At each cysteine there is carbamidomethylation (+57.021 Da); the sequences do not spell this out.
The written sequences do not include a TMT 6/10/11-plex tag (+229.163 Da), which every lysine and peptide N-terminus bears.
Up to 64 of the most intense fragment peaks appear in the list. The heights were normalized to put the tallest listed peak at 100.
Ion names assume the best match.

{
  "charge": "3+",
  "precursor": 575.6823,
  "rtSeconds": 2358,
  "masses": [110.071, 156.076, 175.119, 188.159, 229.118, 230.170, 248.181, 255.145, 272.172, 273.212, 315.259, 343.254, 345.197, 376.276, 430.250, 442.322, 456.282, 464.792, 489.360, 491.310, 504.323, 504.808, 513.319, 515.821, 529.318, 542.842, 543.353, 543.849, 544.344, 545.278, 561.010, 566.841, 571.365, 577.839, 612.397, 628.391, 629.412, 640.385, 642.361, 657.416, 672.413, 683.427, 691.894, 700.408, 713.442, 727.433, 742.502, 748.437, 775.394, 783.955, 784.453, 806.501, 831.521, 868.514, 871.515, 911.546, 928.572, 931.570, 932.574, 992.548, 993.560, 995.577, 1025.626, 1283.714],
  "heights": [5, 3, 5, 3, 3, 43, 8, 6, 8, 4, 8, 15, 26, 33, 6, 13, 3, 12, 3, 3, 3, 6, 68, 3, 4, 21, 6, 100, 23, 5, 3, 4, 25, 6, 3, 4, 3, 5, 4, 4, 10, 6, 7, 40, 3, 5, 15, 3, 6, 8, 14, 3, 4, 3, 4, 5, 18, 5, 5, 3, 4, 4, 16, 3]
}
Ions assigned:
| m/z | ion |
|---|---|
| 175.119 | y(1)+ |
| 272.172 | y(2)+ |
| 831.521 | y(5)+ |
| 928.572 | y(6)+ |
| 464.792 | y(6)++ |
| 1025.626 | y(7)+ |
| 513.319 | y(7)++ |
| 577.839 | y(8)++ |
| 1283.714 | y(9)+ |
| 642.361 | y(9)++ |
| 691.894 | y(10)++ |
| 343.254 | b(1)+ |
| 442.322 | b(2)+ |
| 571.365 | b(3)+ |
| 700.408 | b(4)+ |
| 727.433 | b(9)++ |
| 255.145 | y(2)-NH3+ |
| 612.397 | y(3)-NH3+ |
| 911.546 | y(6)-NH3+ |
| 456.282 | y(6)-NH3++ |
| 504.808 | y(7)-NH3++ |
| 315.259 | a(1)+ |
| 672.413 | a(4)+ |
| 229.118 | VE internal |
| 657.416 | PTTK internal |
| 230.170 | cleaved tag |
Putative peptide: LVEEPPTTKPR [99%]
Mods: only the fixed ones
Mass error: +0.7 ppm
Bonds covered: 8 of 10
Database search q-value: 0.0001
Protein: Ras-related protein Rab-32 (Rab32, Q9CZE3)
Protein positions: 209-219
Species: Mus musculus
Measured neutral mass: 1724.025 Da

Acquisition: The study covers Homo sapiens and Mus musculus. Sample details: method: TMT isobaric labelling, high pH reversed-phase fractionation, nanoLC-MS/MS DDA; fraction: fraction 11. Protein digestion was performed with trypsin. The data were collected using HCD fragmentation.